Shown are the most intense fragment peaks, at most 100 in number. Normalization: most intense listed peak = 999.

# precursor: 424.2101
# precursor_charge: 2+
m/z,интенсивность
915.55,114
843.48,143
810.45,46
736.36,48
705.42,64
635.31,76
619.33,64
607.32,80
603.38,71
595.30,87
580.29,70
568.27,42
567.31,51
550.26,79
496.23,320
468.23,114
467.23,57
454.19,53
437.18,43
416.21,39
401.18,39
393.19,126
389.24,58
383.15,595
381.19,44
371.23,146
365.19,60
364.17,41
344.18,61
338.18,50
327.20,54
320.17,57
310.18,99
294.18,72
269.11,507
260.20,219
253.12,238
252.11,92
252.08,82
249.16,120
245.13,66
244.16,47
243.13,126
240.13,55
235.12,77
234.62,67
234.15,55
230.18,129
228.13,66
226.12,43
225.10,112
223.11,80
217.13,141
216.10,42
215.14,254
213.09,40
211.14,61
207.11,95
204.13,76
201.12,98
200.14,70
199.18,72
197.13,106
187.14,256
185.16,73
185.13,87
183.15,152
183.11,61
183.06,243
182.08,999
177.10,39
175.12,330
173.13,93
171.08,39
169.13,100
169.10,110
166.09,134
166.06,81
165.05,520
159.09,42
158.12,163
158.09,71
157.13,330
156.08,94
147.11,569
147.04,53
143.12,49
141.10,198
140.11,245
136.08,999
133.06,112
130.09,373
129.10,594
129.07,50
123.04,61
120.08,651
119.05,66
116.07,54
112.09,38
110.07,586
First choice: MHNLVAY 90%
Formula: C38H58N10O10S; Monoisotopic mass: 846.4058 Da; Explained intensity: 30%; Bond coverage: 5 of 6; Precursor neutral mass: 846.406 Da
Fragment ions: [(182.08, "y1"), (253.12, "y2"), (269.11, "b2"), (383.15, "b3"), (496.23, "b4"), (595.30, "b5"), (567.31, "a5"), (327.20, "int(NLV)"), (365.19, "int(HNL)"), (110.07, "immonium H"), (136.08, "immonium Y")]

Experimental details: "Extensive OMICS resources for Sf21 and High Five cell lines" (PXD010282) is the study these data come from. Species listed for the study: Spodoptera frugiperda and Trichoplusia ni. Experimental condition: strain: Sf21; material: cells; extract: tryptic peptides, high pH reversed-phase prefractionated; method: MaxQuant Andromeda peak list, HCD FTMS. The digestion used trypsin. The peak lists were processed by MaxQuant, which moves fragments of known charge to their 1+ m/z.